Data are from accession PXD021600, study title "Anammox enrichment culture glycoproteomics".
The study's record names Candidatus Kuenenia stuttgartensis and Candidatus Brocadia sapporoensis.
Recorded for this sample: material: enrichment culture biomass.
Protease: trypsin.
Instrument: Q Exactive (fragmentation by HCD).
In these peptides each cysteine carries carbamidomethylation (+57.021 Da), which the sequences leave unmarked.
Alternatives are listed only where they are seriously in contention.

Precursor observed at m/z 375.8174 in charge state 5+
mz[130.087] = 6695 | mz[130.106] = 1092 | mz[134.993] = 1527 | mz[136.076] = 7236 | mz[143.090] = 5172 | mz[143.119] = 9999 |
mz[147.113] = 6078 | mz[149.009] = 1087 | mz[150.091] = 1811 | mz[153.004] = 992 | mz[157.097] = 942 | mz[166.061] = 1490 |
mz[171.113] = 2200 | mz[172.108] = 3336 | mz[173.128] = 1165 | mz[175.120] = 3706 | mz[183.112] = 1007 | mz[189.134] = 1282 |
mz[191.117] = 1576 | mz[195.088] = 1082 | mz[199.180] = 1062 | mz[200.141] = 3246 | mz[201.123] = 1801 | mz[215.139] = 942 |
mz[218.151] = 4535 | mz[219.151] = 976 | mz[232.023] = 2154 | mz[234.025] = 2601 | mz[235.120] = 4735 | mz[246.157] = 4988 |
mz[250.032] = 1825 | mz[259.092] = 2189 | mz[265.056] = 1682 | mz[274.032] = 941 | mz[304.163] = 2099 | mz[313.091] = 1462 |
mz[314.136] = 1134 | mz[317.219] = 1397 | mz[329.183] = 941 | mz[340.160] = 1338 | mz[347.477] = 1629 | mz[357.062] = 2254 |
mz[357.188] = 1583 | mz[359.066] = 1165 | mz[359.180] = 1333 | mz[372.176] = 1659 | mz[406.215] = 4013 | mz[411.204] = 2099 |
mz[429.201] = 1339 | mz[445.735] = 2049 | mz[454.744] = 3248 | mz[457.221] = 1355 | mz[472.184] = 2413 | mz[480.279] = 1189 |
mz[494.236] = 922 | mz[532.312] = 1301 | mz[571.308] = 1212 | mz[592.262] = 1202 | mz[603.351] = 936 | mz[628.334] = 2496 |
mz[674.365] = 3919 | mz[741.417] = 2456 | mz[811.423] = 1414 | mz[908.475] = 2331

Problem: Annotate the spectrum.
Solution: 147.113 y1; 218.151 y2; 317.219 y3; 480.279 y4; 674.365 y6; 811.423 y7; 406.215 y7^2; 908.475 y8; 454.744 y8^2; 171.113 b2; 741.417 b7; 130.087 y1-NH3; 200.141 y2-H2O; 201.123 y2-NH3; 143.119 a2; 329.183 internal-AKE; 372.176 internal-EEL; 429.201 internal-PHGH; 457.221 internal-GHYV; 592.262 internal-PHGHY; 136.076 Y immonium

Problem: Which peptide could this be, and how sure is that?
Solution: LGLAKEELLPHGHYVAK, very high

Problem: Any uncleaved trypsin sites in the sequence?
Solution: Cleavage did not occur after K5; the total is 1.

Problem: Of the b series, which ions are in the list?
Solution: b2 and b7.

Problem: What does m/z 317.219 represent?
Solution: m/z 317.219 corresponds to y3, i.e. the last 3 residues (VAK), charge 1+.

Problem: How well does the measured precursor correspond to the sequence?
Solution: A theoretical m/z of 375.8156 puts the error at +4.9 ppm.